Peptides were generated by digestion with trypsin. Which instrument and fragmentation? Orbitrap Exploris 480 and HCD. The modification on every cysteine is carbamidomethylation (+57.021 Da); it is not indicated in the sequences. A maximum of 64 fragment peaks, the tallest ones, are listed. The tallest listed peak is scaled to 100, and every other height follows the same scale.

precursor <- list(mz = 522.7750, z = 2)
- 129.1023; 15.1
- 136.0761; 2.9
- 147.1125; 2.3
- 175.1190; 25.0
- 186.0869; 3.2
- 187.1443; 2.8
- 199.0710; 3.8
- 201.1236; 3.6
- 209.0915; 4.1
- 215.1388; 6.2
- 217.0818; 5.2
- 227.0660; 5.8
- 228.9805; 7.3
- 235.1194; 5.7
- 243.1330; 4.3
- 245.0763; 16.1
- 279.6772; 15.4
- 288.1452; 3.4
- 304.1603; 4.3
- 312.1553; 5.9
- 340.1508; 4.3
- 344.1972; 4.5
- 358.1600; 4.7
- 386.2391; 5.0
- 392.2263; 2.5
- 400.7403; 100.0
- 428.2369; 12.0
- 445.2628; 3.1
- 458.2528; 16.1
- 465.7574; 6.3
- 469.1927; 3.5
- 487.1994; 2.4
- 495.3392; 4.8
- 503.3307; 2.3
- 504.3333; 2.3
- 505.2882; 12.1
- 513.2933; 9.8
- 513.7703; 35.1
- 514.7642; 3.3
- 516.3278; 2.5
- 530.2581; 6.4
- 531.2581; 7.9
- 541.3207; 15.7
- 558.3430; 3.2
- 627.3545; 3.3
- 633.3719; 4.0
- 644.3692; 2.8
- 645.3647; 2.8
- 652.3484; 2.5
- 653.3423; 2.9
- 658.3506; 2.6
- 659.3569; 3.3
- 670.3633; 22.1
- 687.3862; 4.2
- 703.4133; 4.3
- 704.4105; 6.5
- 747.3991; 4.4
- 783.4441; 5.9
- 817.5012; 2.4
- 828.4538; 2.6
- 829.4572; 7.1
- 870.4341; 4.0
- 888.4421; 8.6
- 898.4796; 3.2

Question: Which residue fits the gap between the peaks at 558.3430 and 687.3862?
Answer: Observed difference: 129.0432. Matching residue: glutamate (E). Residue mass: 129.0426.

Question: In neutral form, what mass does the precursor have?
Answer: 1043.535 Da, found by subtracting 1.00728 from the m/z and multiplying the difference by 2.

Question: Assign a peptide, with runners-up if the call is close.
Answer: EDIEINRR
Assignment confidence: 99%

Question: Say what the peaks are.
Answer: y6^2+ 400.74; parent-18^2+ 513.77; y1 175.12; y5-17 670.36; y7^2+ 458.25; b2 245.08; y4-17 541.32; y4^2+ 279.68; y3-17 428.24; int IE-28 215.14; y6-17 783.44; b2-18 227.07; a2 217.08; b3 358.16; y5^2+ 344.20; b3-18 340.15; int IE 243.13; y5 687.39; b7 870.43; b4-18 469.19; y7-17 898.48; y4 558.34; y3 445.26; y6-17^2+ 392.23; b4 487.20

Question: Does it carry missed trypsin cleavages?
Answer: The enzyme failed to cut after R7, giving a count of 1.

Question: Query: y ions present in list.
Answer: y1, y3, y4, y5, y6 and y7.

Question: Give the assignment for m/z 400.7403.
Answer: m/z 400.7403 represents y6^2+, namely the last 6 residues (IEINRR), charge 2+.

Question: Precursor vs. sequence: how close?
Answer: A theoretical m/z of 522.7753 puts the error at -0.5 ppm.